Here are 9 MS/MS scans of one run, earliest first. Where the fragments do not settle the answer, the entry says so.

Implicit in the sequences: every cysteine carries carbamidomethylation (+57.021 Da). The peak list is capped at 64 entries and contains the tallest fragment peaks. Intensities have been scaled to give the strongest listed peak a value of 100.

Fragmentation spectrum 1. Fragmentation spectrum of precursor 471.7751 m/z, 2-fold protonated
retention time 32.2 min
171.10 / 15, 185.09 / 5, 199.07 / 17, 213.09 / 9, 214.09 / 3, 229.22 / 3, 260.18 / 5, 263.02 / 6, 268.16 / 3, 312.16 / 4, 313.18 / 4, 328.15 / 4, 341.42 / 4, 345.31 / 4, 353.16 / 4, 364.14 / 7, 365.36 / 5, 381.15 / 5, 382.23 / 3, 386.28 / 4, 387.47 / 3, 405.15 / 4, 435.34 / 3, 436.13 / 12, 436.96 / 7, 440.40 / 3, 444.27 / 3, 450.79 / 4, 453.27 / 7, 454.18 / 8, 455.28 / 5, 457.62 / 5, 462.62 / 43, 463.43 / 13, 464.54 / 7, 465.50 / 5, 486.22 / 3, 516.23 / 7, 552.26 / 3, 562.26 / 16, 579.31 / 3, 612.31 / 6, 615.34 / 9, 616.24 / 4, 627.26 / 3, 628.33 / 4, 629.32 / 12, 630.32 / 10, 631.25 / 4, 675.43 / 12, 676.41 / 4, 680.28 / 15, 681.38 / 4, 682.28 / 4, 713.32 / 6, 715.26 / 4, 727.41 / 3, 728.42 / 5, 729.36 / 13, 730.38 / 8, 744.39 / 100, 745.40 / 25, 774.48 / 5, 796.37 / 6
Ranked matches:
* APVIVVGCK | 99%
Molecular formula: C42H75N11O11S; Observed mass: 941.536 Da
What each peak is:
- precursor-H2O++, 462.62
- y5, 562.26
- y8++, 436.13
- y6, 675.43
- y3, 364.14
- b8, 796.37
- y7, 774.48
- b4, 381.15
- y6 13C, 676.41
- b3, 268.16
- b6, 579.31

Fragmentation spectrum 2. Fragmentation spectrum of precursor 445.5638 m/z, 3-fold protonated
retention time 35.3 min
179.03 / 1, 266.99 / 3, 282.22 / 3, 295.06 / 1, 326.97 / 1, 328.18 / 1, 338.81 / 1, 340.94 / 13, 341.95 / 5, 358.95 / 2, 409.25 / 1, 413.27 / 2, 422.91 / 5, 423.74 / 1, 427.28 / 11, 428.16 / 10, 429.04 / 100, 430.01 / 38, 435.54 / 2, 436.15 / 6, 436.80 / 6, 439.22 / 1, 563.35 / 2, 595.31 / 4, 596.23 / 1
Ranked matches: no peptide assigned
Observed mass: 1333.670 Da

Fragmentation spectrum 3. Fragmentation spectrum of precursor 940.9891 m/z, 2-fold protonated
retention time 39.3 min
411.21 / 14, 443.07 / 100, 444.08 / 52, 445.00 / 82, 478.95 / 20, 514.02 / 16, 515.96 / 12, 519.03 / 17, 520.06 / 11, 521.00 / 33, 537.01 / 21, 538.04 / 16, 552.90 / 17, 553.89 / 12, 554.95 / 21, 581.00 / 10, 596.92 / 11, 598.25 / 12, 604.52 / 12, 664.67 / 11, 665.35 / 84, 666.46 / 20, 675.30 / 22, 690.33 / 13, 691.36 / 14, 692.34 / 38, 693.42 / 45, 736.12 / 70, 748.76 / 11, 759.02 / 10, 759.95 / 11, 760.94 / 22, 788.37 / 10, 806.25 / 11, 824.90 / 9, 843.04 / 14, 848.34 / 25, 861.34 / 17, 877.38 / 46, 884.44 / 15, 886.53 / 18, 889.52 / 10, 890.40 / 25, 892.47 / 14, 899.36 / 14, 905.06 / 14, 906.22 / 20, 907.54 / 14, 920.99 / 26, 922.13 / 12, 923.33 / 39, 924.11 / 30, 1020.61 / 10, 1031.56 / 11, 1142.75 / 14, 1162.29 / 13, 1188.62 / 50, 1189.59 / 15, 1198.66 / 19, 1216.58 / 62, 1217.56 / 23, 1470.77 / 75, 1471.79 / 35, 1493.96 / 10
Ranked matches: unidentified
Observed mass: 1879.964 Da

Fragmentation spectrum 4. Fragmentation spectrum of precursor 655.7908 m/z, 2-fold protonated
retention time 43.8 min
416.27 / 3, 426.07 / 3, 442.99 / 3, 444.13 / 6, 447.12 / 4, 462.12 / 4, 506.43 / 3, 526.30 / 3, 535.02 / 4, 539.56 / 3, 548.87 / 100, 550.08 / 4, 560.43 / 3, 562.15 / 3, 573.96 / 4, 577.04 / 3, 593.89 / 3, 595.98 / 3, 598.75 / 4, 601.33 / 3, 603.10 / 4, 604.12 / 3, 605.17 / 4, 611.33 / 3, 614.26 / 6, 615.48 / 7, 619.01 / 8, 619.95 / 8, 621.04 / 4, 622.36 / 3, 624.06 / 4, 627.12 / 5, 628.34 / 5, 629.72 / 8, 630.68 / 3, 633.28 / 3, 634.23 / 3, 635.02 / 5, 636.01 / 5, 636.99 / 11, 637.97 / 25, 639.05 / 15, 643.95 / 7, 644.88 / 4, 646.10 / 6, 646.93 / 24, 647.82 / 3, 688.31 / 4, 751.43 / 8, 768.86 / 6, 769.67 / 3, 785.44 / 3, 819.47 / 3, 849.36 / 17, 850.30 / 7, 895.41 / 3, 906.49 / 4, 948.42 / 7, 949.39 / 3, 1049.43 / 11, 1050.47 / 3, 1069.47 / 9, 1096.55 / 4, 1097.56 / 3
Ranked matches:
* GGFTVDDEDIDK | 90%
Molecular formula: C55H83N13O24; Observed mass: 1309.567 Da
What each peak is:
- precursor-H2O++, 646.93
- y7, 849.36
- y9 or b10, 1049.43
- y7 13C, 850.30
- y8, 948.42
- b5-H2O, 444.13
- y8 13C, 949.39

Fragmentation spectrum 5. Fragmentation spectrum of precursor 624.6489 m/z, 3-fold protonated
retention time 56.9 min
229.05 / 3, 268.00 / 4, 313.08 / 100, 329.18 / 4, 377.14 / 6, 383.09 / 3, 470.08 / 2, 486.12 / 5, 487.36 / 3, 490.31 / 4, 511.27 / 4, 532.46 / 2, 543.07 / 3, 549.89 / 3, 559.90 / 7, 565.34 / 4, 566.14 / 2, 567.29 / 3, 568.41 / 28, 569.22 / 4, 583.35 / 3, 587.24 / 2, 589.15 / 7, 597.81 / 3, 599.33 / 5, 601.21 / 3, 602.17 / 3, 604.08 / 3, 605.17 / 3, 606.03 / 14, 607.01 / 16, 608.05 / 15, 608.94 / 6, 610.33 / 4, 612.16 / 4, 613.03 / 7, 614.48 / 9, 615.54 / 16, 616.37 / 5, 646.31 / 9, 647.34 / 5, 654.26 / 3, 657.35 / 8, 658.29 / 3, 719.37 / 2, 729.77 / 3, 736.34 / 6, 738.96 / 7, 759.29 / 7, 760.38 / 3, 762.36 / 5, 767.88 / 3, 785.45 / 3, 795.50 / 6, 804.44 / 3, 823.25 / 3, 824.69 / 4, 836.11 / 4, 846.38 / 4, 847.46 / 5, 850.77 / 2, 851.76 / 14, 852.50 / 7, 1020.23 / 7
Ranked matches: unknown
Observed mass: 1870.925 Da

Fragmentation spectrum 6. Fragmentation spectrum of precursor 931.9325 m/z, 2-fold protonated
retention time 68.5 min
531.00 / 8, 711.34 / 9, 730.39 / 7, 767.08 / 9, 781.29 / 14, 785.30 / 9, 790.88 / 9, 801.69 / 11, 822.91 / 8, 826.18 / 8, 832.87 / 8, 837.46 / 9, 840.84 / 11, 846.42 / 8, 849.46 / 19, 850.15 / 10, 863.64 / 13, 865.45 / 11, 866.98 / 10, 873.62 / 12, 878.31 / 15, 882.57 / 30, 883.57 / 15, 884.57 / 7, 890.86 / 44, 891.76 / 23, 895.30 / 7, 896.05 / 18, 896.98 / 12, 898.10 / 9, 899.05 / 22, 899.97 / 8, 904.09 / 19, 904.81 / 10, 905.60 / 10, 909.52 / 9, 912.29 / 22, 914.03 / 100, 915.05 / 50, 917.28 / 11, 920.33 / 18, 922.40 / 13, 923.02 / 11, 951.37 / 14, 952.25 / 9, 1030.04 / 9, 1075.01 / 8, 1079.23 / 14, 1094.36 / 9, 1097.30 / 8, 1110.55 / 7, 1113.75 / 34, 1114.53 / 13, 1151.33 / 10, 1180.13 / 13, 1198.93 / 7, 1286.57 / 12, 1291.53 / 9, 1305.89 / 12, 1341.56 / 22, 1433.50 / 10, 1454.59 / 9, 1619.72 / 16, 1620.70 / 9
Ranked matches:
* NFFIYVQNYDEADPK | 90%
Molecular formula: C87H119N19O27; Observed mass: 1861.850 Da
What each peak is:
- y11, 1341.56
- b7, 912.29
- b13, 1619.72
- y8, 951.37
- y9, 1079.23
- b10-H2O, 1286.57
- y13++, 801.69
- precursor-H2O++, 923.02
- b11, 1433.50
- y7, 837.46
- b13 13C, 1620.70
- y12, 1454.59
- y8 13C, 952.25
- b7-NH3, 895.30

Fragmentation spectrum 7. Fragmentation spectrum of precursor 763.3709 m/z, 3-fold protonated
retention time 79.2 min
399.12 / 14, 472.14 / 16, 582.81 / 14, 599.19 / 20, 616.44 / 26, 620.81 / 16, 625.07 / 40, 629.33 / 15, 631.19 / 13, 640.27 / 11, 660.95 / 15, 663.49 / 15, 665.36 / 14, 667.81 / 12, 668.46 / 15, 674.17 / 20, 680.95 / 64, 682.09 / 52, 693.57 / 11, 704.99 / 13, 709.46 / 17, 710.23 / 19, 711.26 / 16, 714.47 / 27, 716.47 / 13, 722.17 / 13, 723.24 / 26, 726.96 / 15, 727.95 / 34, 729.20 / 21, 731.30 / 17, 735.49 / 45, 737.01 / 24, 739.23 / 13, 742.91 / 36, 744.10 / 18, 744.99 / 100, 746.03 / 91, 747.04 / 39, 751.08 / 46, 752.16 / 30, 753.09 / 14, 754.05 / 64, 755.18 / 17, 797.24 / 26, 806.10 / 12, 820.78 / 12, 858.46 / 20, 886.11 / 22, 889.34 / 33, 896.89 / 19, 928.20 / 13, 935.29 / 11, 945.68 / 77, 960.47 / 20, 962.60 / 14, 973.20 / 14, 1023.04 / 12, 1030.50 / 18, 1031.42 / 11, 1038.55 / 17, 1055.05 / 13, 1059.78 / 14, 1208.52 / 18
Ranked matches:
* GLDIPDVDYIVQYDPPDEPK | 45%
Observed mass: 2287.091 Da
What each peak is:
- y16++, 945.68
- y7, 797.24
- y8, 960.47
- b7, 710.23
- y15++, 896.89
- b4, 399.12
- y18++, 1059.78
- b18++, 1023.04

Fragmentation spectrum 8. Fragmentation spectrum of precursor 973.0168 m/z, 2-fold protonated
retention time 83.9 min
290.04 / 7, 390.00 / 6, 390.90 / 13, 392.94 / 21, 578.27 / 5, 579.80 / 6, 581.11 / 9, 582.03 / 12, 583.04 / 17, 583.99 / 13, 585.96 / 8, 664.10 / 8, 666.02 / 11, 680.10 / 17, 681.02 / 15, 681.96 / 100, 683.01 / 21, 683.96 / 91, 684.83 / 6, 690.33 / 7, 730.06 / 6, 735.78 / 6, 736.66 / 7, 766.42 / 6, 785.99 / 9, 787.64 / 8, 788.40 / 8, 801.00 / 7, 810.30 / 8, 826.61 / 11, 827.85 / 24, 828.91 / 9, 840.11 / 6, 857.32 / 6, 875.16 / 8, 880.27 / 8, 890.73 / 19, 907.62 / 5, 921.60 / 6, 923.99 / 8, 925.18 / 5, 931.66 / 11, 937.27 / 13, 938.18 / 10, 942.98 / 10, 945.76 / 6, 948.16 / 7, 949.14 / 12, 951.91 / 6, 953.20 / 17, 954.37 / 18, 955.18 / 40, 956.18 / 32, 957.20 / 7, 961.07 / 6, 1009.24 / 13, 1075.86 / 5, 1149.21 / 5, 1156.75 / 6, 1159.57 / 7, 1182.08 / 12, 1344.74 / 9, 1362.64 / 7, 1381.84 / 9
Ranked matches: no reliable match
Observed mass: 1944.019 Da

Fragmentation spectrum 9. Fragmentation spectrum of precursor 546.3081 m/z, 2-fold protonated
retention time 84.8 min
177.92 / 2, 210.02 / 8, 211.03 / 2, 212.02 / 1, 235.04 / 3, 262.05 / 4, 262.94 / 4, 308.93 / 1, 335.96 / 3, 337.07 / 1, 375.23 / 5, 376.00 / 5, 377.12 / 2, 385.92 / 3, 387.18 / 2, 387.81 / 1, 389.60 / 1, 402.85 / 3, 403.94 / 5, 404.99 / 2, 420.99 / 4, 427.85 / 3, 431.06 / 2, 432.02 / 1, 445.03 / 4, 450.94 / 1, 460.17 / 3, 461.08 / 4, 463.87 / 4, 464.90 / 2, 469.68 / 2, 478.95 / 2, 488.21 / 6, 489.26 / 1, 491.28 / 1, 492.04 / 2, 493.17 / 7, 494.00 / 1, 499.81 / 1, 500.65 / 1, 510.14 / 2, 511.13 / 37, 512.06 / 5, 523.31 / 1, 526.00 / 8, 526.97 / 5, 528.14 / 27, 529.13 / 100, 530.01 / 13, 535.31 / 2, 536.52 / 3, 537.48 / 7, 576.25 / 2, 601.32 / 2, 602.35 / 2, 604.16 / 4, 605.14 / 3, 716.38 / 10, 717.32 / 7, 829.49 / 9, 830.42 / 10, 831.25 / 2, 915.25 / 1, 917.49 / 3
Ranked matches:
* DFIDIILSR | 98%
Molecular formula: C50H82N12O15; Observed mass: 1090.602 Da
What each peak is:
- y6, 716.38
- b7, 830.42
- y7, 829.49
- b6, 717.32
- y4, 488.21
- b3, 376.00
- y3, 375.23
- b2, 262.94
- y2, 262.05
- b5, 604.16
- b8, 917.49
- a2, 235.04
- y5, 601.32
- b7 13C, 831.25
- b3 13C, 377.12
- y4 13C, 489.26

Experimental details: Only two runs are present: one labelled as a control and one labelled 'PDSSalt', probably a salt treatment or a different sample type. Protein digestion was performed with trypsin. MS/MS fragmentation: CID. Fragment tolerance: 0.5 m/z.